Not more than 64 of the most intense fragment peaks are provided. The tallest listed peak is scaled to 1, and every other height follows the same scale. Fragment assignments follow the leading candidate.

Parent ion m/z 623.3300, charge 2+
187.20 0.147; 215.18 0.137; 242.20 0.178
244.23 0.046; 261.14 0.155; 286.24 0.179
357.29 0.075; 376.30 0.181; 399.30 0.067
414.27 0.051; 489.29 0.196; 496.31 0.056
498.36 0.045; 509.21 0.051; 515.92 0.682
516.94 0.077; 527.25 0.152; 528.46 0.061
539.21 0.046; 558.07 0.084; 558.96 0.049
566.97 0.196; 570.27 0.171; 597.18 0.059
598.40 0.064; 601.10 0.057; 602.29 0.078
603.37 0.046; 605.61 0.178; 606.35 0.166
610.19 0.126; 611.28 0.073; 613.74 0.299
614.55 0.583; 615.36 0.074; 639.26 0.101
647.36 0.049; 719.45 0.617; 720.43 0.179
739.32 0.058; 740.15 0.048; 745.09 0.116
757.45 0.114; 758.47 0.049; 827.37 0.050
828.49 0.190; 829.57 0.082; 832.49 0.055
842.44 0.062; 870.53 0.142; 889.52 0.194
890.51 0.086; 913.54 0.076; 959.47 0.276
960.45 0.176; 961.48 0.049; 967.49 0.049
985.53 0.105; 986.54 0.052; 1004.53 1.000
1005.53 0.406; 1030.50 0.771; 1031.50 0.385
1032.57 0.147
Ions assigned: 261.14 y2 | 376.30 y3 | 489.29 y4 | 719.45 y6 | 832.49 y7 | 889.52 y8 | 1004.53 y9 | 566.97 y10²⁺ | 242.20 b2 | 357.29 b3 | 414.27 b4 | 527.25 b5 | 757.45 b7 | 870.53 b8 | 985.53 b9 | 244.23 y2-NH3 | 602.29 y5-H2O | 509.21 b5-H2O | 739.32 b7-H2O | 967.49 b9-H2O | 598.40 a6 | 614.55 precursor-H2O²⁺ | 720.43 y6 iso1 | 758.47 b7 iso1 | 890.51 y8 iso1 | 1005.53 y9 iso1
Peptide candidates:
#1 IQDGIVMIDNK	confident, 99%
PTMs: none
Elemental formula: C53H92N14O18S
Mass error: +1.6 ppm
Matched intensity: 48%
Bond coverage: 8 of 10
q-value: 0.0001
Residues whose order the peaks leave open: V6-M7, N10-K11

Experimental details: Organism: Magallana gigas. Recorded for this sample: material: gill mitochondria; extract: phosphoprotein-enriched mitochondrial proteins. The protease used was trypsin. MS2 resolution: low (0.5 m/z tolerance).